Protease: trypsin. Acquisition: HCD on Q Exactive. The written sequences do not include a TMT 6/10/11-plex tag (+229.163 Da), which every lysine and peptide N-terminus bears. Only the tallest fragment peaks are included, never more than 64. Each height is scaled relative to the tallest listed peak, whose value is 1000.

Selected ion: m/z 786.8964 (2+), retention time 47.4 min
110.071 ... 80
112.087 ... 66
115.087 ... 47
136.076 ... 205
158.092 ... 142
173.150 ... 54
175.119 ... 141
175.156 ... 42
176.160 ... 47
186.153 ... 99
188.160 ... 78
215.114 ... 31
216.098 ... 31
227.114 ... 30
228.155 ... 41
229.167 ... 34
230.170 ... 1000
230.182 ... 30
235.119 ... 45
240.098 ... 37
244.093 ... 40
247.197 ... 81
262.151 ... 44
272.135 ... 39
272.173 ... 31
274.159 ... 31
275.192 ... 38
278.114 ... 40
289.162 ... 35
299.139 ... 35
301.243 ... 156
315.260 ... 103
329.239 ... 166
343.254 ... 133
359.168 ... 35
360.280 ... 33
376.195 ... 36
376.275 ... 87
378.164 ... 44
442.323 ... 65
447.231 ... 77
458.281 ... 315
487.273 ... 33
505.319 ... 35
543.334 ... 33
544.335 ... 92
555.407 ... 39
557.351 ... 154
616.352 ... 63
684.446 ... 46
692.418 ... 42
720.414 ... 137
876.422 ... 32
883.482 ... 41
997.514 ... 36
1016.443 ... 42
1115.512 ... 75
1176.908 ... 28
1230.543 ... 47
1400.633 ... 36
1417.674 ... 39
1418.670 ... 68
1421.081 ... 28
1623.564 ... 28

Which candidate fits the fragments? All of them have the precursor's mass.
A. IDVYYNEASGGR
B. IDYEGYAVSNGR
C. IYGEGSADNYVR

Option: A; peptide: IDVYYNEASGGR.

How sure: 0.99
Fragment annotation: 112.087 = immonium R-NH3, 136.076 = immonium Y, 158.092 = y1-NH3+, 175.119 = y1+, 215.114 = y2-NH3+, 216.098 = internal ASG, 230.170 = whole tag, 272.135 = y3-NH3+, 289.162 = y3+, 315.260 = a1+, 343.254 = b1+, 359.168 = y4-NH3+, 376.195 = y4+, 378.164 = internal DVY, 447.231 = y5+, 458.281 = b2+, 557.351 = b3+, 692.418 = a4+, 720.414 = b4+, 883.482 = b5+, 997.514 = b6+, 1016.443 = y9+, 1115.512 = y10+, 1230.543 = y11+